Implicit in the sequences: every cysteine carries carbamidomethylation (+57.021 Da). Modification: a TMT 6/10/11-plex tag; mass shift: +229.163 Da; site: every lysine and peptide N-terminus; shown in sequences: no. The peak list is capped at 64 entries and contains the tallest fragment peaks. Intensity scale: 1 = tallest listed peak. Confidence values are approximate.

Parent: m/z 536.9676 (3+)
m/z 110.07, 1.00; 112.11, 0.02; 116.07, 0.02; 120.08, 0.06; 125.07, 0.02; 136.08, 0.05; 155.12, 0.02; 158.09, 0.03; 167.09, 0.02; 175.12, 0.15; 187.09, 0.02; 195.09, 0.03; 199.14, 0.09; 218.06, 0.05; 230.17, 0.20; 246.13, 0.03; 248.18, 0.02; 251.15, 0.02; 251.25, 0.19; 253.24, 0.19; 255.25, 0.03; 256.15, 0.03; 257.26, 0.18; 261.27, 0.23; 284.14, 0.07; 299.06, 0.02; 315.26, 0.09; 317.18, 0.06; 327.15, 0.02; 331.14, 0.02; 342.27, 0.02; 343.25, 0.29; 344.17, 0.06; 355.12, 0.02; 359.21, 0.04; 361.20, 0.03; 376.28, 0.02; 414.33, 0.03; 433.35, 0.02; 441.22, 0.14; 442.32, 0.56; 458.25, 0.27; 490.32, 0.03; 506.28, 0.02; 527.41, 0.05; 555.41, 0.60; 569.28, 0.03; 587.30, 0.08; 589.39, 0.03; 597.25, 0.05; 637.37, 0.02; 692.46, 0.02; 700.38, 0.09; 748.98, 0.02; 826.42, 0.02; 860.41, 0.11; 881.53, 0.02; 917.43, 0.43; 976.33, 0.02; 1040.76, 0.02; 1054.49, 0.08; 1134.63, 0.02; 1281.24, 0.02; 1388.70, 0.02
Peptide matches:
  IVLHGCLEPWR 0.99
Monoisotopic mass: 1607.8809 Da
Mass error: +0.0 ppm
Bond coverage: 10 of 10
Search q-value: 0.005
Precursor neutral mass: 1607.881 Da
Order taken from the database: none
Fragment matches: [(110.07, "immonium H"), (158.09, "y(1)-NH3"), (167.09, "internal HG-CO"), (175.12, "y(1)"), (195.09, "internal HG"), (218.06, "internal GC"), (230.17, "tag ion"), (251.15, "internal LH"), (256.15, "internal PW-CO"), (284.14, "internal PW"), (315.26, "a(1)"), (331.14, "internal GCL"), (343.25, "b(1)"), (344.17, "y(2)-NH3"), (355.12, "internal HGC"), (361.20, "y(2)"), (414.33, "a(2)"), (441.22, "y(3)-NH3"), (442.32, "b(2)"), (458.25, "y(3)"), (527.41, "a(3)"), (555.41, "b(3)"), (569.28, "y(4)-H2O"), (587.30, "y(4)"), (692.46, "b(4)"), (700.38, "y(5)"), (860.41, "y(6)"), (917.43, "y(7)"), (1054.49, "y(8)")]

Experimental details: The sample under study is from Mytilus galloprovincialis. Experimental condition: run type: fraction series; material: gills; mixed conditions: control, solvent control (acetone) and TDCPP 10 µg/L at 7 and 28 days; extract: high pH reversed-phase peptide fraction; fraction: fraction 7. Peptides were produced with trypsin as the protease. Tandem mass spectra were obtained on LTQ Orbitrap Elite.